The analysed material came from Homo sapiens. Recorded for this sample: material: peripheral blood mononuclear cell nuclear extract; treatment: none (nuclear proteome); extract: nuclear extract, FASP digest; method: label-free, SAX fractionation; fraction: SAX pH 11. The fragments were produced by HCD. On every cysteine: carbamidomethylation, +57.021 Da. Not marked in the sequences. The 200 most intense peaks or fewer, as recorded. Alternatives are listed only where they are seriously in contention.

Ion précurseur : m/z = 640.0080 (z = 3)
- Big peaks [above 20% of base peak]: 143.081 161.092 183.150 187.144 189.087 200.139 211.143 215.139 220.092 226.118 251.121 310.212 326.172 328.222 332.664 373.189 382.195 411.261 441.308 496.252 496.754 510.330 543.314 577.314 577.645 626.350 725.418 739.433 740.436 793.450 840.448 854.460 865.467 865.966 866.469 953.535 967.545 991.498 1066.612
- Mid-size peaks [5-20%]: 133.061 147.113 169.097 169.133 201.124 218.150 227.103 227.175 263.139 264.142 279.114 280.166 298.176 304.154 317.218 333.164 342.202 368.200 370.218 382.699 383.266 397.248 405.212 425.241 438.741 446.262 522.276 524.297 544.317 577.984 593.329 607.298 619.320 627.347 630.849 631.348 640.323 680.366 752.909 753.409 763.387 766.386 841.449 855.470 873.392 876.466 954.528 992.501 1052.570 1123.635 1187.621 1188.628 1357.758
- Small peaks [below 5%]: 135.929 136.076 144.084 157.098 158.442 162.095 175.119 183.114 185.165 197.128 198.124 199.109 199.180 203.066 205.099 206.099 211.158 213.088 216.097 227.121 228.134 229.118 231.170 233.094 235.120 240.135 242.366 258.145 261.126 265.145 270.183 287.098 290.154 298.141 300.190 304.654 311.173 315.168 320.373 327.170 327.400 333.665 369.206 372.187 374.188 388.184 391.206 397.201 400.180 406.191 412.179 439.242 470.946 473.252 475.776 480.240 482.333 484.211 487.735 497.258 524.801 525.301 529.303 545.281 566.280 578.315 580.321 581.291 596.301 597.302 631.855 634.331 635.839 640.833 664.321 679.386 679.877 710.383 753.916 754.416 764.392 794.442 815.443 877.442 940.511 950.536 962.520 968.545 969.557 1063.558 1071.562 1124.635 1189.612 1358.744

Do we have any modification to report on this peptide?
The answer is no.

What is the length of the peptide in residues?
The peptide has 18 residues.

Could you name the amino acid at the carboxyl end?
That is lysine (K).

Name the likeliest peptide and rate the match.
1. STPQFPHGVIDPVPEVAK, 99%

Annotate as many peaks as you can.
mz,ion
147.11,y1
161.09,a2
162.10,a2 13C
189.09,b2
200.14,y2-H2O
201.12,y2-NH3
218.15,y2
258.15,a3
270.18,internal GVI
300.19,y3-NH3
317.22,y3
326.17,internal IDP
370.22,y7²⁺
373.19,internal PQF
374.19,internal PQF 13C
391.21,internal PHGV
425.24,internal VIDP
446.26,y4
543.31,y5
544.32,y5 13C
577.31,y16³⁺
577.65,y16³⁺ 13C
577.98,y16³⁺ 13C2
578.32,y16³⁺ 13C3
581.29,b11-H2O²⁺
593.33,internal PVPEVA
607.30,internal PQFPH
619.32,internal PHGVID
630.85,y12²⁺
631.35,y12²⁺ 13C
631.86,y12²⁺ 13C2
634.33,p-NH3³⁺
664.32,internal PQFPHG
739.43,y7
740.44,y7 13C
752.91,y14²⁺
854.46,y8
855.47,y8 13C
865.47,y16²⁺
865.97,y16²⁺ 13C
866.47,y16²⁺ 13C2
877.44,b17-H2O²⁺
967.55,y9
968.55,y9 13C
969.56,y9 13C2
1066.61,y10
1123.64,y11
1124.64,y11 13C
1357.76,y13